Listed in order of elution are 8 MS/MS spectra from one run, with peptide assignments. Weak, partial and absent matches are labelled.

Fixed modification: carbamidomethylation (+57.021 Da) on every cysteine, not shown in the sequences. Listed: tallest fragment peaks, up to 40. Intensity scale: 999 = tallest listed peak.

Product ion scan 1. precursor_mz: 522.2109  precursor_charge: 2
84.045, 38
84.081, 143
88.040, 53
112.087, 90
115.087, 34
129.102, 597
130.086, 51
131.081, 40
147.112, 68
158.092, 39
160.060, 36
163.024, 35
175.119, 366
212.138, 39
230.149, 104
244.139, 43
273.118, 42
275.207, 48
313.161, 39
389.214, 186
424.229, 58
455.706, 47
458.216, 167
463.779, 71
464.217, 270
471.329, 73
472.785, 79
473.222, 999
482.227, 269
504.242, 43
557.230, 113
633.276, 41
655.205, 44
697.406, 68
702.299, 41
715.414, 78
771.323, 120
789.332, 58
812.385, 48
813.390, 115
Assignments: 175.119 is y1 +R, 389.214 is y3 +VD, 504.242 is y4 +D, 633.276 is y5 +E, 244.139 is b2 +RS, 655.205 is b5 +S(+79.97)ED, 158.092 is y1-NH3, 273.118 is y2-NH3, 702.299 is y6-H3PO4, 789.332 is y7-H3PO4, 313.161 is b3-H3PO4, 557.230 is b5-H3PO4, 771.323 is b7-H3PO4, 473.222 is precursor-H3PO4^2, 84.045 is immonium E-H2O, 88.040 is immonium D, 112.087 is immonium R-NH3
Call: RSS(+79.97)EDVDR
Match probability: 0.95
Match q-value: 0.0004 | Protein: CapZ-interacting protein (RCSD1, H9ZFB9) | Residues: 266-273 | Observed mass: 1042.407 Da

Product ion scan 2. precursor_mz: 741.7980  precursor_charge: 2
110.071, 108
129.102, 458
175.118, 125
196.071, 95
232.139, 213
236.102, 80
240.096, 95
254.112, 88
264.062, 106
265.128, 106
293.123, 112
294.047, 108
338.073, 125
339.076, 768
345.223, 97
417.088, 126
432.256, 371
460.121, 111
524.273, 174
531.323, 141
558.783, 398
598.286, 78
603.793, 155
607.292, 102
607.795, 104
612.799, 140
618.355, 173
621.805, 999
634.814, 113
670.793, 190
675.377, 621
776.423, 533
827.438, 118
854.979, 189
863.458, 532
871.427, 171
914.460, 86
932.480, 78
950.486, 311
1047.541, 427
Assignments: 175.118 is y1 +R, 232.139 is y2 +G, 345.223 is y3 +L, 432.256 is y4 +S, 531.323 is y5 +V, 618.355 is y6 +S, 675.377 is y7 +G, 776.423 is y8 +T, 863.458 is y9 +S, 950.486 is y10 +S, 1047.541 is y11 +P, 524.273 is y11^2, 932.480 is y10-H2O, 558.783 is y12-H3PO4^2, 338.073 is b3-H3PO4
Call: TS(+79.97)S(+79.97)PSSTGSVSLGR
Match probability: 0.70
Could also be: T(+79.97)SS(+79.97)PSSTGSVSLGR (prob. 0.25)
Observed mass: 1481.581 Da

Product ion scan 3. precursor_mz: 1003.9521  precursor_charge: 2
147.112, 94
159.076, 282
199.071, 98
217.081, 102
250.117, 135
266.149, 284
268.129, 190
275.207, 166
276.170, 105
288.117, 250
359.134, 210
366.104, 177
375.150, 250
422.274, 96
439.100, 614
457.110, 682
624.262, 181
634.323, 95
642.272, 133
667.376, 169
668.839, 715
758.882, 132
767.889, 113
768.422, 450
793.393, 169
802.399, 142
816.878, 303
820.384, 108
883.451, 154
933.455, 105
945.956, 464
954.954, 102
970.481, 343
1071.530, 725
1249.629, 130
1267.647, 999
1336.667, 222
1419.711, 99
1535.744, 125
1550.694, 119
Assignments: 147.112 is y1 +K, 275.207 is y2 +K, 422.274 is y3 +F, 667.376 is y6 +GST, 768.422 is y7 +T, 883.451 is y8 +D, 970.481 is y9 +S, 1071.530 is y10 +T, 1267.647 is y12 +PV, 634.323 is y12^2, 816.878 is y15^2 +PTS(+79.97), 159.076 is b2 +SA, 288.117 is b3 +E, 375.150 is b4 +S, 1249.629 is y12-H2O, 1336.667 is y13-H3PO4, 668.839 is y13-H3PO4^2, 767.889 is y15-H3PO4^2, 642.272 is b7-H3PO4, 954.954 is precursor-H3PO4^2, 199.071 is int ES-H2O, 217.081 is int ES, 276.170 is int FK, 366.104 is int PTS(+79.97)
Call: SAESPTS(+79.97)PVTSDTGSTFKK
Match probability: 0.99
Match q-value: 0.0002 | Observed mass: 2005.890 Da

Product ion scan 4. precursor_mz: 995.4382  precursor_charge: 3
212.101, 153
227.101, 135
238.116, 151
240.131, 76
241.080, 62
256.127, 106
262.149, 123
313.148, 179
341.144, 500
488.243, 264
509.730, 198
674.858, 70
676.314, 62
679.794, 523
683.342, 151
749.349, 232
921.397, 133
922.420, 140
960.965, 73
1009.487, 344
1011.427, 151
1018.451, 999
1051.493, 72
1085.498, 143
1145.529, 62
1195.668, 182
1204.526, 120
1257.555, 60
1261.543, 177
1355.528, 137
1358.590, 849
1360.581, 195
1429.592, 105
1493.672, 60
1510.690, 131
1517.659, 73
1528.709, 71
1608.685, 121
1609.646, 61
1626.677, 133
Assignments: 262.149 is y2 +SR, 488.243 is y4 +PE, 749.349 is y6 +FN, 921.397 is y8 +GD, 1018.451 is y9 +P, 509.730 is y9^2, 1204.526 is y11 +GE, 1261.543 is y12 +G, 1358.590 is y13 +P, 679.794 is y13^2, 1011.427 is b9, 1355.528 is b12 +NDD, 1626.677 is b15 +LSA, 1257.555 is b12-H3PO4, 1528.709 is b15-H3PO4, 1609.646 is b15-NH3, 212.101 is int NP, 227.101 is int EP, 238.116 is int SAP-H2O, 256.127 is int SAP, 313.148 is int SAPG, 341.144 is int NPE
Call: KALDSSS(+79.97)LENDDLSAPGGEPGDFNPESR
Match probability: 0.30
Could also be: KALDS(+79.97)SSLENDDLSAPGGEPGDFNPESR (prob. 0.30); KALDSS(+79.97)SLENDDLSAPGGEPGDFNPESR (prob. 0.30)
Observed mass: 2983.293 Da

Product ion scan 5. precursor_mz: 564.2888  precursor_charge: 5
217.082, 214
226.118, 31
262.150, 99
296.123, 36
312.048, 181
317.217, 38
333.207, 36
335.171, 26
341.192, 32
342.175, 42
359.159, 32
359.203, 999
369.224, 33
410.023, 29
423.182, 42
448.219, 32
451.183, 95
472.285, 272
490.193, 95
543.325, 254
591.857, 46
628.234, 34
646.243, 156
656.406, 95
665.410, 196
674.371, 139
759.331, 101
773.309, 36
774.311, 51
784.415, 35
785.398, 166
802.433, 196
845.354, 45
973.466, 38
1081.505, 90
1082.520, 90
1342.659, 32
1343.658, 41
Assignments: 262.150 is y2 +SR, 359.203 is y3 +P, 472.285 is y4 +L, 543.325 is y5 +A, 656.406 is y6 +L, 217.082 is b2 +TD, 1081.505 is b20^2, 341.192 is y3-H2O, 342.175 is y3-NH3, 226.118 is int PQ
Call: TDTGTESKPQGVIRS(+79.97)PQGLELALPSR
Match probability: 0.40
Could also be: TDTGTES(+79.97)KPQGVIRSPQGLELALPSR (prob. 0.10); TDT(+79.97)GTESKPQGVIRSPQGLELALPSR (prob. 0.05)
Observed mass: 2816.408 Da

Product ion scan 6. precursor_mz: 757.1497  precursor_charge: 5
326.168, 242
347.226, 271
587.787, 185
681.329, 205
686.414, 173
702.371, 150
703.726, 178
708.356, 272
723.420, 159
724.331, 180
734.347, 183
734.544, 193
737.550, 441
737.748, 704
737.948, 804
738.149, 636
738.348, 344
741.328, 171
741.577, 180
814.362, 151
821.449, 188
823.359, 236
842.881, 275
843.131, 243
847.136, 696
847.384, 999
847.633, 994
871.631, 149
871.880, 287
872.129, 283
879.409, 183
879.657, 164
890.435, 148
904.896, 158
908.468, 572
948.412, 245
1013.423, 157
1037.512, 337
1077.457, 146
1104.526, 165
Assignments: 347.226 is y3 +SLK, 708.356 is y6 +TME, 908.468 is y8 +SL, 1037.512 is y9 +E, 587.787 is y10^2 +H, 724.331 is y13^2 +SGE, 823.359 is y15-H3PO4^2, 904.896 is y16-H3PO4^2, 948.412 is y17-H3PO4^2, 1077.457 is y19-H3PO4^2, 737.550 is precursor-H3PO4^5, 326.168 is int PDL, 737.748 is precursor-H3PO4^5 isotope, 737.948 is precursor-H3PO4^5 2nd isotope, 738.149 is precursor-H3PO4^5 3rd isotope
Call: VAKPDLVHQEAVDKEESYES(+79.97)SGEHESLTMESLK
Match probability: 0.65
Could also be: VAKPDLVHQEAVDKEESYESS(+79.97)GEHESLTMESLK (prob. 0.20)
Observed mass: 3780.712 Da

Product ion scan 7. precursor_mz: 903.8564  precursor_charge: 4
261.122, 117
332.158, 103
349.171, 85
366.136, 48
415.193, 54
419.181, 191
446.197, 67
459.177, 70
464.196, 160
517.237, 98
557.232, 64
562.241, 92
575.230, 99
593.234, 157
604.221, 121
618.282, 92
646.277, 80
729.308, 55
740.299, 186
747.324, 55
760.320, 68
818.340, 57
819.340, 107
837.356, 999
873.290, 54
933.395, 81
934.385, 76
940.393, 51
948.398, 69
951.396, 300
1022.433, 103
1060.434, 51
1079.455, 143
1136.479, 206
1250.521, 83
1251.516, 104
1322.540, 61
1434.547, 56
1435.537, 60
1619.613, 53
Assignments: 349.171 is y3 +DSK, 464.196 is y4 +D, 593.234 is y5 +E, 740.299 is y6 +F, 837.356 is y7 +P, 419.181 is y7^2, 951.396 is y8 +N, 1022.433 is y9 +A, 1079.455 is y10 +G, 1136.479 is y11 +G, 1250.521 is y12 +N, 948.398 is y19^2, 446.197 is b4, 517.237 is b5 +A, 618.282 is b6 +T, 747.324 is b7 +E, 933.395 is b8 +W, 575.230 is y5-H2O, 819.340 is y7-H2O, 729.308 is b7-H2O, 1619.613 is b15-H3PO4, 261.122 is int PY, 332.158 is int PYA, 604.221 is int PFEDD, 1251.516 is y12 isotope
Call: GQPYATEWSDDES(+79.97)GNPFGGSEANGGANPFEDDSK
Match probability: 0.55
Could also be: GQPYATEWS(+79.97)DDESGNPFGGSEANGGANPFEDDSK (prob. 0.30)
Protein: Protein kinase C and casein kinase substrate in neurons protein 1 (PACSIN1, G7MRS0) | Residues: 353-386 | Observed mass: 3611.396 Da

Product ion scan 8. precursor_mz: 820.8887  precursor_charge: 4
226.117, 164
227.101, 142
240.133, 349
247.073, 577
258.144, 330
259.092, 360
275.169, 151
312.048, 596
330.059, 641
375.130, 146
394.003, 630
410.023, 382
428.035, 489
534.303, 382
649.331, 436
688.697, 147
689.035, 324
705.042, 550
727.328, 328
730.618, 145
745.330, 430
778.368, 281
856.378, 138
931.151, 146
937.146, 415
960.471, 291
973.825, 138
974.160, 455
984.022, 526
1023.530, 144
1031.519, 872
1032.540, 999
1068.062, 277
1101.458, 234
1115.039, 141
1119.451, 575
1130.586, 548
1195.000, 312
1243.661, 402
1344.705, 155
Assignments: 275.169 is y2 +QK, 534.303 is y4 +MK, 649.331 is y5 +D, 778.368 is y6 +E, 247.073 is b2 +DM, 375.130 is b3 +Q, 1119.451 is b10, 258.144 is y2-NH3, 960.471 is y8-H3PO4, 1031.519 is y9-H3PO4, 1130.586 is y10-H3PO4, 1243.661 is y11-H3PO4, 1344.705 is y12-H3PO4, 984.022 is y18-H3PO4^2, 1032.540 is y19-H3PO4^2, 1068.062 is y20-H3PO4^2, 1101.458 is b10-H2O, 259.092 is int EE
Call: DMQGTEEEKAPPALFGHTLVAS(+79.97)LEDMKQK
Match probability: 0.99
Observed mass: 3279.526 Da

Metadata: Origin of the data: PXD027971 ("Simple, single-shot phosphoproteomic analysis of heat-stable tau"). The study covers Macaca mulatta and Rattus norvegicus. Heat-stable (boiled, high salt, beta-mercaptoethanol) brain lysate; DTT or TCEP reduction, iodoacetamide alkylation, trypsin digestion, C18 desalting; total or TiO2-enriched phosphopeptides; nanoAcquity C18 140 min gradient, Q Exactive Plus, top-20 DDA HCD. Sample details: material: dorsolateral prefrontal cortex; time: 7 years of age; age group: young; extract: heat-stable fraction, TiO2 phosphopeptide enrichment. For digestion, trypsin was used.